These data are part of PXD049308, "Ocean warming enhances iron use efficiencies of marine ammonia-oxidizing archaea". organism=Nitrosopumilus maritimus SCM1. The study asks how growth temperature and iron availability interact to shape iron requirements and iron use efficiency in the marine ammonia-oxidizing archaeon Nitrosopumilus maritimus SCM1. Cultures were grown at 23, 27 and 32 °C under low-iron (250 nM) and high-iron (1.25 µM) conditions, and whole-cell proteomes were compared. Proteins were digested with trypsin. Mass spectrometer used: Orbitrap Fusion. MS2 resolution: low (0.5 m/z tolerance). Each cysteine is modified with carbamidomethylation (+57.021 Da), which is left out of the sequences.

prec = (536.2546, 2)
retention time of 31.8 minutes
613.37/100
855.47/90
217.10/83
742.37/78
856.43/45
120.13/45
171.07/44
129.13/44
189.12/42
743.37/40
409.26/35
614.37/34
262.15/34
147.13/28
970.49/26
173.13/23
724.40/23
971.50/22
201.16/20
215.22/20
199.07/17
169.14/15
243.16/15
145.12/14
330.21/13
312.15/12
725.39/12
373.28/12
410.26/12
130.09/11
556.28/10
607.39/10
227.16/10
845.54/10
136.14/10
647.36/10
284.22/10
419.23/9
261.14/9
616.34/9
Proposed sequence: TDLEGFFDK (99%)
Monoisotopic mass: 1070.4920 Da
Share of listed intensity explained: 74%
Backbone bonds with an ion: 8 of 8
Protein: Uncharacterized protein (Nmar_1059, A9A4H7)
Position in protein: 61-69
Order taken from the database: none
Assigned peaks: 147.13 = y1; 262.15 = y2; 409.26 = y3; 556.28 = y4; 613.37 = y5; 742.37 = y6; 855.47 = y7; 970.49 = y8; 217.10 = b2; 330.21 = b3; 129.13 = y1-H2O; 724.40 = y6-H2O; 419.23 = y7-H2O++; 199.07 = b2-H2O; 312.15 = b3-H2O; 189.12 = a2; 120.13 = imm(F); 410.26 = y3 isotope; 614.37 = y5 isotope; 743.37 = y6 isotope; 856.43 = y7 isotope